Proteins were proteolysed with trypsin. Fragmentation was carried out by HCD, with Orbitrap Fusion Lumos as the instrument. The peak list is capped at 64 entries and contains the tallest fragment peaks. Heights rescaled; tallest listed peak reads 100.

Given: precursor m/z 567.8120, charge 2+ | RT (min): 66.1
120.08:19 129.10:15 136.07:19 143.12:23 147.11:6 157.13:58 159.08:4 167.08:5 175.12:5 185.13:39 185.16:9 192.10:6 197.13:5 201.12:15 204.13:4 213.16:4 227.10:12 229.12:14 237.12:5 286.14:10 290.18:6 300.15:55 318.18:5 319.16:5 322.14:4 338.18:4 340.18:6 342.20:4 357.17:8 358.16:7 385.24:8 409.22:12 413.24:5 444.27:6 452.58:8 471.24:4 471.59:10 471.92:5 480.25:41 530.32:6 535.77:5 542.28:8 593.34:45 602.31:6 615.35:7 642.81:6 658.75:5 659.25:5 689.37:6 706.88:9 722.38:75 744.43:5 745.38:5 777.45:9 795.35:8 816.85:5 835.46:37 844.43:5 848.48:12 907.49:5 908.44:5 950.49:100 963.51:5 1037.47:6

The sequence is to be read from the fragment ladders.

Converting the precursor at m/z 567.8120 (2+) to neutral mass gives 1133.609 Da.

From the C-terminus, the y series, with water plus one proton (19.018) as its origin:
y1 175.12: +156.10 = R
y2 338.18: +163.06 = Y
y3 409.22: +71.04 = A
y4 480.25: +71.03 = A
y5 593.34: +113.09 = L/I
y6 722.38: +129.04 = E
y7 835.46: +113.08 = L/I
y8 950.49: +115.03 = D
Delta mass, final y ion to intact peptide (MH+): 184.13 = a gap (could be A + L/I, in either order)

The b series is read from the N-terminus and starts from a proton (1.007):
b2 185.13: +184.12 = a gap (could be A + L/I, in either order)
b3 300.15: +115.02 = D
b4 413.24: +113.09 = L/I
b5 542.28: +129.04 = E

Partial sequence: <gap 184.12>DLELAAYR. L stands for leucine or isoleucine, which have the same mass.

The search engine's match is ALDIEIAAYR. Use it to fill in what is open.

Gap 184.12 -> AL (184.121)
Calculated mass 1133.608 Da; observed 1133.609 Da.

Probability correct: 99%
What each peak is:
mz,ion
175.12,y1
338.18,y2
409.22,y3
480.25,y4
593.34,y5
722.38,y6
835.46,y7
950.49,y8
185.13,b2
300.15,b3
413.24,b4
542.28,b5
157.13,a2
385.24,a4
201.12,int LD-28
229.12,int LD
342.20,int LDI
358.16,int DIE
471.24,int LDIE
136.07,immonium Y